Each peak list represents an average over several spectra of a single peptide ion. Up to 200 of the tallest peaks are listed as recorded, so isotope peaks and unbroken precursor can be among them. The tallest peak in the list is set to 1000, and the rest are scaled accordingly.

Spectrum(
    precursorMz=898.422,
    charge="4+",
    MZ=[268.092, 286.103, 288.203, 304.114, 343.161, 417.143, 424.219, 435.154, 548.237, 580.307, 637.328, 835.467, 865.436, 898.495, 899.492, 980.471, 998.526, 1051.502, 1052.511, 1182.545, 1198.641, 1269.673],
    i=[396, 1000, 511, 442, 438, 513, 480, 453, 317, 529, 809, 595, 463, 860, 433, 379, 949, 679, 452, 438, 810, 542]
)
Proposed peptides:
1. DSTMIIISHDRHFLNMVC[Carbamidomethyl]THMADLDYGELR (90%)
Mods: carbamidomethylation on C18 | Molecular formula: C153H240N44O48S4 | Theoretical neutral mass: 3589.6574 Da | From protein: Probable ATP-binding protein YbiT (ybiT, P0A9U3) | Position in protein: 202-231
Matched peaks: 286.103 b3-H2O, 288.203 y2, 304.114 b3, 417.143 b4-H2O, 424.219 y7-H2O++, 435.154 b4, 548.237 b5, 637.328 y5, 865.436 y7, 980.471 y8, 1051.502 y9, 1052.511 y9 13C, 1182.545 y10

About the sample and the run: The sample comes from Escherichia coli. Fragmentation technique: HCD.